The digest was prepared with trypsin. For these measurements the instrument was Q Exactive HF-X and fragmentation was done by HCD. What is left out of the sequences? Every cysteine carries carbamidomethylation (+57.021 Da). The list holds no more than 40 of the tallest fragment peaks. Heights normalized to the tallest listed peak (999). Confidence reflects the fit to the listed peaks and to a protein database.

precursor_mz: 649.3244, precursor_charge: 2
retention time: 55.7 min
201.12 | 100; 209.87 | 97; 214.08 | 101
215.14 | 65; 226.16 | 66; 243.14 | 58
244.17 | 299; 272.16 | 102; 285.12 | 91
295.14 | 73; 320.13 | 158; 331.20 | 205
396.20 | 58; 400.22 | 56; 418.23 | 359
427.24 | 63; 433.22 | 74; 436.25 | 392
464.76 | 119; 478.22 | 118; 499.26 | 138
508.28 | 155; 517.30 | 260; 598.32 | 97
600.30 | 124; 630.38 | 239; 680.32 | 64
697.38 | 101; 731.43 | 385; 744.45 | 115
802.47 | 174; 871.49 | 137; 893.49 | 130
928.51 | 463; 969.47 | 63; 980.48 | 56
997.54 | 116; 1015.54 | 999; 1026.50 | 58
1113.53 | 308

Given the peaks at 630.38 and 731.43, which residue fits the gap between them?
Delta = 101.05; match: threonine (T) (residue mass 101.05).

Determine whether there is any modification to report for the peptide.
Yes, phosphorylation on S5.

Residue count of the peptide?
Number of residues: 13.

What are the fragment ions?
244.17	y2 +PK
331.20	y3 +S
418.23	y4 +S
517.30	y5 +V
630.38	y6 +L
731.43	y7 +T
802.47	y8 +A
969.47	y9 +S[Phospho]
1026.50	y10 +G
1113.53	y11 +S
272.16	b3 +ALS
226.16	y2-H2O
400.22	y4-H2O
871.49	y9-H3PO4
436.25	y9-H3PO4^2
928.51	y10-H3PO4
464.76	y10-H3PO4^2
1015.54	y11-H3PO4
508.28	y11-H3PO4^2
201.12	internal LS
215.14	internal TL

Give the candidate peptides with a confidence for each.
ALSGS[Phospho]ATLVSSPK
Certainty: firm, 99%

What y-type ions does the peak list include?
y2, y3, y4, y5, y6, y7, y8, y9, y10 and y11.

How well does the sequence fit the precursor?
The calculated value is m/z 649.3236, and the resulting error is +1.2 ppm.

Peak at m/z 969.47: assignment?
Assignment for m/z 969.47: y9, i.e. the last 9 residues (SATLVSSPK), charge 1+.

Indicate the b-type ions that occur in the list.
b3.